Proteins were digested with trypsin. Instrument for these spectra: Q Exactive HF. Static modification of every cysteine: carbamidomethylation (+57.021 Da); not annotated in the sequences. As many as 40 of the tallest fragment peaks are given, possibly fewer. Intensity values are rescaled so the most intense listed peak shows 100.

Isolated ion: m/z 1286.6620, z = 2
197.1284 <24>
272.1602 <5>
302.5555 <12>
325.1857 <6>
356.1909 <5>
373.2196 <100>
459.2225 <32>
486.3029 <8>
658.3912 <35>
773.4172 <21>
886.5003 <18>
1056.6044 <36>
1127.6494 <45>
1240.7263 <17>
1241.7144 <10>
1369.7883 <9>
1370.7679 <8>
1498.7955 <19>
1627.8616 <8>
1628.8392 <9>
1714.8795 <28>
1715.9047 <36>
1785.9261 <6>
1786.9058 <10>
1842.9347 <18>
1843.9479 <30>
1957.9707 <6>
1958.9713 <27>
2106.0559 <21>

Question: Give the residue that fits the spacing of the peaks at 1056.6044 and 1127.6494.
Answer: Between the peaks lies a gap of 71.0450, matching alanine (A), for which the residue mass is 71.0371.

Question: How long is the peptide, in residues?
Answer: Peptide length = 25 residues.

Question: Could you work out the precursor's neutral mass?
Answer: Mass (neutral) 2571.309 Da, computed as (m/z − 1.00728) × 2.

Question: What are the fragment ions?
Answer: {"373.22": "y(3)", "1127.65": "y(11)", "1056.60": "y(10)", "658.39": "y(6)", "459.22": "internal PVFD", "1843.95": "y(18) isotope", "1714.88": "y(16)", "197.13": "internal PV", "773.42": "y(7)", "1498.80": "y(14)", "886.50": "y(8)", "1842.93": "y(18)", "1240.73": "y(12)", "486.30": "y(4)", "1627.86": "y(15)", "1957.97": "y(19)", "1785.93": "y(17)", "356.19": "y(3)-NH3", "272.16": "b(3)"}

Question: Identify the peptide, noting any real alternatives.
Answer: VATPVFDGASEEEIAGLLDATIPTR
Posterior probability: 0.99